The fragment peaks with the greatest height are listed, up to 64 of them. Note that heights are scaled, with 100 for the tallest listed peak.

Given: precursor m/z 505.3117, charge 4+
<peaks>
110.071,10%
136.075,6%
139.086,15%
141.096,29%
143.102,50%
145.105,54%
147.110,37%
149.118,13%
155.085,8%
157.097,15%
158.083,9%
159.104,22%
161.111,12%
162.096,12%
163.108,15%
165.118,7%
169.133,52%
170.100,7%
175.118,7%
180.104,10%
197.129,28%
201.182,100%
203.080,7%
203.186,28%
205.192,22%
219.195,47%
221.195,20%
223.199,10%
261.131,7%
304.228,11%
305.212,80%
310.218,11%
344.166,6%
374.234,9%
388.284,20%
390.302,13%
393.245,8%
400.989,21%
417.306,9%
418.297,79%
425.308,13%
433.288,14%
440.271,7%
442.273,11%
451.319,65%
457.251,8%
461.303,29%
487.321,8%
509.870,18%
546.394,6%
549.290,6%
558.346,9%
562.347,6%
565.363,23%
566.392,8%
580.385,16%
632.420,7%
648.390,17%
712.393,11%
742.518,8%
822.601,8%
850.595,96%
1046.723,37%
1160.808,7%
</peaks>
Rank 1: [iTRAQ8plex]-IK[iTRAQ8plex]PVLM[Oxidation]M[Oxidation]NK[iTRAQ8plex]
Confidence in the match: secure, 99%
Calculated mass: 2017.2196 Da
Mass error: -0.9 ppm
Explained intensity: 33%
Bond coverage: 6 of 8
Source protein: Elongation factor 2 (EEF2, P13639)
Organism: Homo sapiens
Precursor neutral mass: 2017.218 Da
Peaks accounted for:
- y1, 451.319
- y2, 565.363
- y3, 712.393
- y8++++, 400.989
- b1, 418.297
- b2, 850.595
- b4, 1046.723
- a1, 390.302
- a2, 822.601
- int(PVLM[Oxidation]), 457.251
- int(K[iTRAQ8plex]PVL), 742.518
- tag ion, 305.212

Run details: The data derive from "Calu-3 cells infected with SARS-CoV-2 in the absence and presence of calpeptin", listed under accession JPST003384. Biological source: Homo sapiens. Cell lysate proteins digested and fractionated (apparently cation exchange, CEX fractions); 85 min LC gradient on a TripleTOF 5600. Conditions of this sample: strain: Calu-3; material: cells. For digestion, trypsin was used. Mass spectrometer used: TripleTOF 5600.